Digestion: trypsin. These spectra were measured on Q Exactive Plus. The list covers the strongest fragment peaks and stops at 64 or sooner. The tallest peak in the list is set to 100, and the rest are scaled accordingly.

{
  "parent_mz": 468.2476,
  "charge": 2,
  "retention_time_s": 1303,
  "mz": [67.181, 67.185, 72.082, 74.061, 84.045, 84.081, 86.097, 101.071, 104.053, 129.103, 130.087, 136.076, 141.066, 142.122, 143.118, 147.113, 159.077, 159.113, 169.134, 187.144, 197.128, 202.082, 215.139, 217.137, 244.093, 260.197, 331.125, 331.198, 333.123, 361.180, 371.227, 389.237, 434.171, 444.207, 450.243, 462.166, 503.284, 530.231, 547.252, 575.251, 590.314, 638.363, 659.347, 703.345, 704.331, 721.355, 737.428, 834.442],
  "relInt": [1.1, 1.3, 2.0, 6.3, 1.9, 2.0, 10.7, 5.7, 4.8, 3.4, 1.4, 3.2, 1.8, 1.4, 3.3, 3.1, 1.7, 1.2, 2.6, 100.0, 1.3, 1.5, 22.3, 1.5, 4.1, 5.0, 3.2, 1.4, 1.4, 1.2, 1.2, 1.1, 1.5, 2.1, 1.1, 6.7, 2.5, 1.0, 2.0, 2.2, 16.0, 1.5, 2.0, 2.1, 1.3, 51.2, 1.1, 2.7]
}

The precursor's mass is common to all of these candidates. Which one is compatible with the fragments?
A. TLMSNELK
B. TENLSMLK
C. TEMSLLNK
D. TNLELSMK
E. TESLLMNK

The answer is A, TLMSNELK. Tally of matched b and y ions: 10 for A, 3 for B, 2 for C, 2 for D and 2 for E.

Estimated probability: 99%
Fragment ions:
187.144 a_2+
721.355 y_6+
215.139 b_2+
590.314 y_5+
86.097 imm L/I
462.166 internal-MSNE
74.061 a_1+
260.197 y_2+
104.053 imm M
244.093 internal-NE
129.103 y_1-H2O+
331.125 internal-SNE
147.113 y_1+
834.442 y_7+
503.284 y_4+
444.207 internal-SNEL
703.345 y_6-H2O+
84.081 imm K-NH3
547.252 b_5+
84.045 imm E-H2O
202.082 internal-SN
130.087 y_1-NH3+
333.123 internal-MSN
704.331 y_6-NH3+
197.128 b_2-H2O+
371.227 y_3-H2O+
361.180 y_6++
389.237 y_3+
530.231 b_5-NH3+